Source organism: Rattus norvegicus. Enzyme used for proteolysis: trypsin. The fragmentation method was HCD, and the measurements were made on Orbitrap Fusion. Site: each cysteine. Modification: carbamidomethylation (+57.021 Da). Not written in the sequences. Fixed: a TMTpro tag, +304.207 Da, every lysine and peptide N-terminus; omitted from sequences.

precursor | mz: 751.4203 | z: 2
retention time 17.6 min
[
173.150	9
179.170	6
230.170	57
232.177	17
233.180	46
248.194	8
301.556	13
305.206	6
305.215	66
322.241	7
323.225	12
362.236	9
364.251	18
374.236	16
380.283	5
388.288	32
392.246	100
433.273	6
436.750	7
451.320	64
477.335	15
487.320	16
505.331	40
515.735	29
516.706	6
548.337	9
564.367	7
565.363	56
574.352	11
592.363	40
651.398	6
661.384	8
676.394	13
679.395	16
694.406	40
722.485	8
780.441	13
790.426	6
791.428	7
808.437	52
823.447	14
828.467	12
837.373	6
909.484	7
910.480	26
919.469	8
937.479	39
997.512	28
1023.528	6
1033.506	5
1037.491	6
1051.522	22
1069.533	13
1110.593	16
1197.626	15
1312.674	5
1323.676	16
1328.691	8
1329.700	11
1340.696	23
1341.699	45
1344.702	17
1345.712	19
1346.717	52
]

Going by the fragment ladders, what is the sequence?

The neutral mass is 1500.826 Da for the 2+ precursor at m/z 751.4203.

y ladder, read from the C-terminal end, beginning with water plus a proton (19.018):
y1 451.320: +432.302 = K(+304.21)
y2 565.363: +114.043 = N
y3 694.406: +129.043 = E
y4 823.447: +129.041 = E
y5 910.480: +87.033 = S
y6 997.512: +87.032 = S
y7 1110.593: +113.081 = L/I
Delta (MH+ - last y): 391.24 = S with the terminal +304.21

b-ion series, N-terminus onward, starting at 1.007 (a proton):
b1 392.246: +391.239 = S with the terminal +304.21
b2 505.331: +113.085 = L/I
b3 592.363: +87.032 = S
b4 679.395: +87.032 = S
b5 808.437: +129.042 = E
b6 937.479: +129.042 = E
b7 1051.522: +114.043 = N
The last b ion falls 432.30 short of MH+ minus water, which corresponds to K(+304.21)

The matching sequence is SLSSEENK, which has a calculated mass of 1500.828 Da. The ladders do not distinguish L from I.

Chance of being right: 0.99
Annotation: 451.320 y1 +K; 565.363 y2 +N; 694.406 y3 +E; 823.447 y4 +E; 910.480 y5 +S; 997.512 y6 +S; 1110.593 y7 +L; 392.246 b1 +S; 505.331 b2 +L; 592.363 b3 +S; 679.395 b4 +S; 808.437 b5 +E; 937.479 b6 +E; 1051.522 b7 +N; 548.337 y2-NH3; 676.394 y3-H2O; 487.320 b2-H2O; 574.352 b3-H2O; 661.384 b4-H2O; 790.426 b5-H2O; 919.469 b6-H2O; 1033.506 b7-H2O; 364.251 a1; 477.335 a2; 564.367 a3; 651.398 a4; 780.441 a5; 909.484 a6; 1023.528 a7; 305.215 cleaved tag